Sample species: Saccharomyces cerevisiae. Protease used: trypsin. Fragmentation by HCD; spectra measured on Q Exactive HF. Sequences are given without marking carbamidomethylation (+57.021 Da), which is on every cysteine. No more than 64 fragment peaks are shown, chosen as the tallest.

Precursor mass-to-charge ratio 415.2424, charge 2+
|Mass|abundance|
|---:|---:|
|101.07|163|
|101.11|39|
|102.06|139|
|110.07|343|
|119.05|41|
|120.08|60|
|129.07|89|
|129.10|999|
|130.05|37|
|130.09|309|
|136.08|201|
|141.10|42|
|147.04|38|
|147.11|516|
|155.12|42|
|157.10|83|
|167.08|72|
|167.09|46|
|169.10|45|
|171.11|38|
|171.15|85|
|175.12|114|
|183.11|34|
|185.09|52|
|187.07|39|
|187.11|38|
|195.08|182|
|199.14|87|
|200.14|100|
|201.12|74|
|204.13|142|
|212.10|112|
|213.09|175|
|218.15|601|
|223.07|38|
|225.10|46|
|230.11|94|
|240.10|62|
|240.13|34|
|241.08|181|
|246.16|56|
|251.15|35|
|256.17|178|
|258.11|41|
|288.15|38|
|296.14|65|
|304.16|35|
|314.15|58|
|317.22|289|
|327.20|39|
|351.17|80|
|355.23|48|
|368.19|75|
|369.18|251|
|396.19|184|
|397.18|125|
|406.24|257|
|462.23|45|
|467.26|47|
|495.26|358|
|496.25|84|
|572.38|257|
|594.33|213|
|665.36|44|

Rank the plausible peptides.
QEGVVVAK
Certainty: high, 95%

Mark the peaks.
101.07 a(1)
101.11 imm K
102.06 imm E
129.10 y(1)-H2O
130.09 y(1)-NH3
147.11 y(1)
157.10 internal GV
171.11 internal VA
171.15 internal VV-CO
187.07 internal EG
199.14 internal VV
200.14 y(2)-H2O
201.12 y(2)-NH3
218.15 y(2)
230.11 a(2)
240.10 b(2)-H2O
241.08 b(2)-NH3
256.17 internal GVV
258.11 b(2)
317.22 y(3)
355.23 internal GVVV
396.19 b(4)-H2O
397.18 b(4)-NH3
406.24 precursor-H2O²⁺
495.26 b(5)-H2O
572.38 y(6)
594.33 b(6)-H2O
665.36 b(7)-H2O

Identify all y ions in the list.
y1, y2, y3 and y6.

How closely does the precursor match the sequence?
Error in ppm: -0.3 (calculated m/z 415.2425).

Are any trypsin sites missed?
Missed cleavages: none.

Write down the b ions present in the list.
b2.